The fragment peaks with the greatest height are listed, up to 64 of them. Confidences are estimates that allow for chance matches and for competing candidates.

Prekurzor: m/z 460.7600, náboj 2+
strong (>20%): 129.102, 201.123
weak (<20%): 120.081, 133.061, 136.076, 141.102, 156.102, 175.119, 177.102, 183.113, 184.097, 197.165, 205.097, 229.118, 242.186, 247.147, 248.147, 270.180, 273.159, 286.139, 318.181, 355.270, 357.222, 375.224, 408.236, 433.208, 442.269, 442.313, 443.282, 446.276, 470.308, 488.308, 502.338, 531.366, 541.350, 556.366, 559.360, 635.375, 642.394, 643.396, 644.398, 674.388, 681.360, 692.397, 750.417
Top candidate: DIGFIKLD, probability 80%
Assignments: 120.081: imm(F) | 177.102: int. GF-CO | 201.123: a2+ | 205.097: int. GF | 229.118: b2+ | 242.186: int. IK | 286.139: b3+ | 318.181: int. IGF | 355.270: int. IKL | 375.224: y3+ | 433.208: b4+ | 446.276: int. GFIK | 488.308: y4+ | 502.338: int. FIKL | 635.375: y5+ | 674.388: b6+ | 692.397: y6+

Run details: The sample was prepared from Homo sapiens. Proteolysis was carried out with trypsin. Spectra were acquired by HCD fragmentation.